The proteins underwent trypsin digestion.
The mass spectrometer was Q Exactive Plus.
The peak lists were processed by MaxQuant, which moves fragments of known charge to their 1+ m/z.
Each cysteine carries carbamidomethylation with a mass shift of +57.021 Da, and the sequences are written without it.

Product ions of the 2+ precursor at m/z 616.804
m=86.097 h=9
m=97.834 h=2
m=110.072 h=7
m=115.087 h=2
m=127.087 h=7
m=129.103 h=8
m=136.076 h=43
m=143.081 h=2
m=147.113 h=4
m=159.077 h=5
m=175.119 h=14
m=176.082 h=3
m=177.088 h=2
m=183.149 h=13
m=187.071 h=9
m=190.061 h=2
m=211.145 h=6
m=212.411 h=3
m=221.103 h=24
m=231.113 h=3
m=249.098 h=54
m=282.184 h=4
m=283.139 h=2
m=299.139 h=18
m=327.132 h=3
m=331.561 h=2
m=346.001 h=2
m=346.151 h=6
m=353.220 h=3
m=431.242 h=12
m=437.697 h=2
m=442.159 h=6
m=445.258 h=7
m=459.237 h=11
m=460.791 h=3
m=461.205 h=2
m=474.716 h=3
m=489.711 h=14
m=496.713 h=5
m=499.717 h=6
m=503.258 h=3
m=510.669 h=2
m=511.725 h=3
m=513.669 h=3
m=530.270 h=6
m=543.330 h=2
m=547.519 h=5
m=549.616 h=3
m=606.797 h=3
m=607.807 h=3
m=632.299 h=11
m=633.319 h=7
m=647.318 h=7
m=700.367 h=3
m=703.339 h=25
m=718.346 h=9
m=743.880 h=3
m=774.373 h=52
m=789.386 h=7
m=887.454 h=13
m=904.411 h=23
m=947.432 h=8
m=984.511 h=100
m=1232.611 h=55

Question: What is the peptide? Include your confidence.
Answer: (pyro)-QHPLAAEEQAR
Probability correct: 0.99
Other candidates: nothing close

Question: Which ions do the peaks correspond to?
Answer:
175.119,y1 +R
503.258,y4 +EQA
632.299,y5 +E
703.339,y6 +A
774.373,y7 +A
887.454,y8 +L
984.511,y9 +P
249.098,b2 +(pyro)-QH
346.151,b3 +P
459.237,b4 +L
530.270,b5 +A
221.103,a2
431.242,a4
115.087,AA-CO internal
143.081,AA internal
183.149,PL-CO internal
211.145,PL internal
353.220,PLAA internal
86.097,L/I immonium
110.072,H immonium